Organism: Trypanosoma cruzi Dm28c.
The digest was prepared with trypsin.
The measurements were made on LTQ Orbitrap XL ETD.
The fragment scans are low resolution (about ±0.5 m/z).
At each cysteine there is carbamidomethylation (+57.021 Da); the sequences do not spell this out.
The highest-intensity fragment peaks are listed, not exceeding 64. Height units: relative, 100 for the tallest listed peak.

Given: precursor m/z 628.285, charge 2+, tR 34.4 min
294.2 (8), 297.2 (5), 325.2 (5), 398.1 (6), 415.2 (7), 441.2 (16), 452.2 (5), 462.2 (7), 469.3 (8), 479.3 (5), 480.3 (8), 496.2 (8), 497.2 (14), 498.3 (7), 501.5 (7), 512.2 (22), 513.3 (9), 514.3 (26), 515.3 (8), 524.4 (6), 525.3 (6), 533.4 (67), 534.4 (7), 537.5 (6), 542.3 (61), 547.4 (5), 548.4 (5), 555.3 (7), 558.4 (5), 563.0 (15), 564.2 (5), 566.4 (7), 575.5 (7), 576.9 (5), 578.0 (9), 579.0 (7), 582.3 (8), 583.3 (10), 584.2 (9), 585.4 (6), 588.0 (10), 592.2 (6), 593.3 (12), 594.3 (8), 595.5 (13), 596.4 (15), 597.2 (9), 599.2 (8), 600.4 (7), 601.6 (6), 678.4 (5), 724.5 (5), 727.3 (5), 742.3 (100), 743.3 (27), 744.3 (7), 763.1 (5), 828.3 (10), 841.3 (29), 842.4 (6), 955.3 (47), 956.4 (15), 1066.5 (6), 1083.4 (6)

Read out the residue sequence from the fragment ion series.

Precursor record: m/z 628.285 | charge 2+ | neutral mass 1254.555 Da.

y ions, from the C-terminus, starting at water plus a proton (19.018):
y2 294.2: +275.2 = a gap that may be C(+57.02) + D, or F + K/Q, or K/Q + M(+15.99) (this step gives no order)
y3 441.2: +147.0 = F
y4 512.2: +71.0 = A
y6 742.3: +230.1 = a gap that may be D + D, or E + T, or M + V (this step gives no order)
y7 841.3: +99.0 = V
y8 955.3: +114.0 = N
y9 1083.4: +128.1 = K/Q
Last y ion to MH+: 172.2 = a gap that may be A + T, or D + G (this step gives no order)

b ladder (N-terminus first), start = proton (1.007):
b(n) 415.2: +414.2 = residues not identified by this step
b(n) 514.3: +99.1 = V
b(n) 744.3: +230.0 = a gap that may be D + D, or E + T, or M + V (this step gives no order)

These steps get as far as [gap 172.2](K/Q)NV[gap 230.0]AF[gap 275.2], leaving the gaps open.

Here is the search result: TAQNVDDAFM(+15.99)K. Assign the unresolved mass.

172.2: TA, 172.085 by calculation
230.0: DD, 230.054 by calculation
275.2: M(+15.99)K, 275.130 by calculation
Calculated mass 1254.555 Da; observed 1254.555 Da.

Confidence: almost certain, 99%
Identified fragments: 294.2 (y2), 398.1 (b4-NH3), 415.2 (b4), 441.2 (y3), 496.2 (b5-H2O), 497.2 (b5-NH3), 512.2 (y4), 513.3 (y4 13C), 514.3 (b5), 515.3 (b5 13C), 533.4 (y9-H2O++), 542.3 (y9++), 578.0 (y10++), 727.3 (b7-NH3), 742.3 (y6), 743.3 (y6 13C), 744.3 (b7), 841.3 (y7), 842.4 (y7 13C), 955.3 (y8), 956.4 (y8 13C), 1066.5 (y9-NH3), 1083.4 (y9)